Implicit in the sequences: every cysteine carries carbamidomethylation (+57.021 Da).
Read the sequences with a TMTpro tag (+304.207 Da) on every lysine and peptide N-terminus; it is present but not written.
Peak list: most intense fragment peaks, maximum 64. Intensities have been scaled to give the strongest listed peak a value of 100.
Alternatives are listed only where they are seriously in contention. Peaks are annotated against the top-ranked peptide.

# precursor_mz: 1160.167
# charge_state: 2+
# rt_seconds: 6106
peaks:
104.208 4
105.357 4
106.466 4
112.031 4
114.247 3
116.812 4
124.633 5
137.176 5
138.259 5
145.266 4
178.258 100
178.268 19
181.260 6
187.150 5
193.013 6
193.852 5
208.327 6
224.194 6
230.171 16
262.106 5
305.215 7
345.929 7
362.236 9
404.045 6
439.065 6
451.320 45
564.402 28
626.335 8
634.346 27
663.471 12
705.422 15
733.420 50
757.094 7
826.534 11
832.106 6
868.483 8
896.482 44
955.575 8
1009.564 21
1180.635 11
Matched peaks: {"305.215": "whole tag", "362.236": "b1", "451.320": "y1", "564.402": "y2", "634.346": "b4", "663.471": "y3", "705.422": "a5", "733.420": "b5", "826.534": "y4", "868.483": "a6", "896.482": "b6", "955.575": "y5", "1009.564": "b7", "1180.635": "b9"}
Proposed sequence: GGSQVYIGNALEYVLK (99%)
Elemental formula: C94[13C]14H173N21[15N]4O30 | Monoisotopic mass: 2318.3131 Da | Explained intensity: 54% | Bonds covered: 11 of 15 | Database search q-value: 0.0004 | Protein: Collagen alpha-3(VI) chain (Col6a3, E9PWQ3)

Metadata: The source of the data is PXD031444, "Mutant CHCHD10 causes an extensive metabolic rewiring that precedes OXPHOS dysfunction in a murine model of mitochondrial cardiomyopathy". The sample originates from Mus musculus. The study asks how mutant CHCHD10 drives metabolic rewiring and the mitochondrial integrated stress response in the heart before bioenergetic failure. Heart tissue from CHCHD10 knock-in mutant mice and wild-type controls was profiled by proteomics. The sample: material: heart. Enzyme used for proteolysis: trypsin. Fragmentation: HCD; instrument: Orbitrap Fusion Lumos.